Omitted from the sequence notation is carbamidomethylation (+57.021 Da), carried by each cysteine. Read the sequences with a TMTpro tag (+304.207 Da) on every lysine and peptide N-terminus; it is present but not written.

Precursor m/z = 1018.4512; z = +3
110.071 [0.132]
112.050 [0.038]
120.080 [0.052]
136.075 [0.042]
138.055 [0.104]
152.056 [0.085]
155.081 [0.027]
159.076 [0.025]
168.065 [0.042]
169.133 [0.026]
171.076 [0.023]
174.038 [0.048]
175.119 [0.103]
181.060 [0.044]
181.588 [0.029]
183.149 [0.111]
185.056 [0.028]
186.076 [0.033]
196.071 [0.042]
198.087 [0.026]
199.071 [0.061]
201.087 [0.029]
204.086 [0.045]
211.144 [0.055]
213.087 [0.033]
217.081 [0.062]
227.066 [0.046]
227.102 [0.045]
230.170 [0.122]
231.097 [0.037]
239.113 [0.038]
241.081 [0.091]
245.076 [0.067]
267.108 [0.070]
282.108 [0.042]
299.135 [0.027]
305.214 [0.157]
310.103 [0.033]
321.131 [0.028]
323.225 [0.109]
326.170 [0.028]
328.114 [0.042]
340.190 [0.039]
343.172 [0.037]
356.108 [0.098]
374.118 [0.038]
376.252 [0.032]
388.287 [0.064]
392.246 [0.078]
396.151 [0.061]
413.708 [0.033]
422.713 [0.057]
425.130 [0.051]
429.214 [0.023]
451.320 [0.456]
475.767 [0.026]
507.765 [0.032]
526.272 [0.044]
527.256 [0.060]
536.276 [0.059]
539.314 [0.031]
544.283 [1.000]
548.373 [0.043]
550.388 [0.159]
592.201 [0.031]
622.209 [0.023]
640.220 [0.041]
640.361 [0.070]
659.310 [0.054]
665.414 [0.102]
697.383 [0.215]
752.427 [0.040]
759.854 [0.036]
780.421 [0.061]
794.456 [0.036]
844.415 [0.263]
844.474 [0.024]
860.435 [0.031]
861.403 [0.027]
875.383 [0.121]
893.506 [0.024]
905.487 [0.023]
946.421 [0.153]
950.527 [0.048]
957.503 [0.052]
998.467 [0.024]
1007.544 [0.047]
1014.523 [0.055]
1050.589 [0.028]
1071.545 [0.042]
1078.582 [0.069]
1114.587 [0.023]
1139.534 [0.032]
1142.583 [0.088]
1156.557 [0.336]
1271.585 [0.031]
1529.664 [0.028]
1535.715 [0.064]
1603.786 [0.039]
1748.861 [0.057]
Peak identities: 175.119 [y1 +R]; 544.283 [y5]; 659.310 [y6 +D]; 875.383 [y8 +SE]; 946.421 [y9 +A]; 1156.557 [y11 +PL]; 1271.585 [y12 +D]; 1529.664 [y14 +EE]; 392.246 [b1 +S]; 539.314 [b2 +F]; 640.361 [b3 +T]; 697.383 [b4 +G]; 844.415 [b5 +M(ox)]; 957.503 [b6 +L]; 1014.523 [b7 +G]; 1071.545 [b8 +G]; 1142.583 [b9 +A]; 343.172 [y3-NH3]; 526.272 [y5-H2O]; 527.256 [y5-NH3]; 1139.534 [y11-NH3]; 780.421 [b5-CH4SO]; 893.506 [b6-CH4SO]; 950.527 [b7-CH4SO]; 1007.544 [b8-CH4SO]; 1078.582 [b9-CH4SO]; 1114.587 [a9]; 159.076 [internal TG]; 183.149 [internal PL-CO]; 199.071 [internal SE-H2O]; 201.087 [internal AE]; 211.144 [internal PL]; 213.087 [internal DP]; 217.081 [internal SE]; 227.066 [internal ED-H2O]; 245.076 [internal ED]; 299.135 [internal PSN]; 326.170 [internal DPL]; 356.108 [internal EED-H2O]; 374.118 [internal EED]; 120.080 [imm(F)]; 305.214 [cleaved tag]
Best match: SFTGM(ox)LGGASS(ph)GAEEDPLASEDPSNAR
Probability: 0.50
Not ruled out: SFTGM(ox)LGGAS(ph)SGAEEDPLASEDPSNAR (0.50)
These differ only in where the modification sits.
Measured neutral mass: 3052.332 Da

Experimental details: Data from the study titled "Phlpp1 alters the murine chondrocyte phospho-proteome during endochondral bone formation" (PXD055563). Sample: Mus musculus. Conditions of this sample: material: chondrocytes; extract: phosphopeptide enriched (Fe-NTA); fraction: 02. The peptides come from proteins digested with trypsin. Data were collected on Orbitrap Fusion Lumos.